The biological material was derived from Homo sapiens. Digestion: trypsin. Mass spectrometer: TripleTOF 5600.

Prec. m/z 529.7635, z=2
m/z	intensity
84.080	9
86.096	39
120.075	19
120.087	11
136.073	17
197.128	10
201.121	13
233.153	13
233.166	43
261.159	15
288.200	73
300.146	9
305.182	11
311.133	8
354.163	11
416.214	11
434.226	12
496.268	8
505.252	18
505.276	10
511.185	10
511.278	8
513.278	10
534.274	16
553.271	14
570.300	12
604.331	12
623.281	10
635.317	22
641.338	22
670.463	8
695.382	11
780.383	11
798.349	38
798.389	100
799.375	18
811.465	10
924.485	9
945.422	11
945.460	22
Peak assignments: y2 (288.200), y4 (534.274), y5 (635.317), y6 (798.389), y7 (945.460), b2 (261.159), y6-H2O (780.383), a2 (233.166), internal YTMD (511.185), L/I immonium (86.096), Y immonium (136.073)
Match: LFYTMDIR (prob. 99%)
Theoretical neutral mass: 1057.5267 Da
Cleavages seen: 5 of 7
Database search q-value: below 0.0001
Source protein: DBH-like monooxygenase protein 1 (MOXD1, Q6UVY6)
Protein positions: 325-332
Species: Homo sapiens
Neutral mass: 1057.512 Da
Residues the ladder does not order: M5-D6, I7-R8